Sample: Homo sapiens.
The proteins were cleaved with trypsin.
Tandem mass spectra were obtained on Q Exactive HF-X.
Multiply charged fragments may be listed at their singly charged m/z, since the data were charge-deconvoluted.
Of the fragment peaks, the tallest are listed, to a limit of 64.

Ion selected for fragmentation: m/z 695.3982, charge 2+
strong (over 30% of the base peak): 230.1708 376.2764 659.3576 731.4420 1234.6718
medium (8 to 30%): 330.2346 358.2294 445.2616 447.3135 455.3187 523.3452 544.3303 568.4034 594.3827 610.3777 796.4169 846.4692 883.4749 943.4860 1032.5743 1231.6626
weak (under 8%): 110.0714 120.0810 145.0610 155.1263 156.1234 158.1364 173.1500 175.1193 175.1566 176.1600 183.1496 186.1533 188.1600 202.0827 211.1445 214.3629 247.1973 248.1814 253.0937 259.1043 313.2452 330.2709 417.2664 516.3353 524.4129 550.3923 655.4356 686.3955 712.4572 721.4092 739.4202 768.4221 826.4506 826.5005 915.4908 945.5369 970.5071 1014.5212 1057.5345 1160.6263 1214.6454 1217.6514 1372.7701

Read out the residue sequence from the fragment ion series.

At charge 2+, a precursor m/z of 695.3982 gives a neutral mass of 1388.782 Da.

y series read C-terminus first; origin at water plus a proton (19.018):
y1 376.2764: +357.2586 = K(+229.16)
y2 447.3135: +71.0371 = A
y3 594.3827: +147.0692 = F
y4 731.4420: +137.0593 = H
y5 846.4692: +115.0272 = D
y6 945.5369: +99.0677 = V
y7 1032.5743: +87.0374 = S
What remains between the final y ion and the whole peptide (MH+)? 357.21 = Q with the terminal +229.16

b series read N-terminus first; origin at a proton (1.007):
b1 358.2294: +357.2221 = Q with the terminal +229.16
b2 445.2616: +87.0322 = S
b3 544.3303: +99.0687 = V
b4 659.3576: +115.0273 = D
b5 796.4169: +137.0593 = H
b6 943.4860: +147.0691 = F
b7 1014.5212: +71.0352 = A
Beyond the last b ion, up to the whole peptide (MH+, less water): 357.26 = K(+229.16)

Match = [TMT6plex]-QSVDHFAK[TMT6plex], mass (calc.) = 1388.782 Da.

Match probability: 99%
Fragment annotation:
110.07	imm. H
120.08	imm. F
230.17	tag ion
253.09	DH internal
330.23	a1
358.23	b1
376.28	y1
417.27	a2
445.26	b2
447.31	y2
516.34	a3
544.33	b3
594.38	y3
659.36	b4
686.40	precursor-H2O^2+
731.44	y4
768.42	a5
796.42	b5
846.47	y5
915.49	a6
943.49	b6
945.54	y6
1014.52	b7
1032.57	y7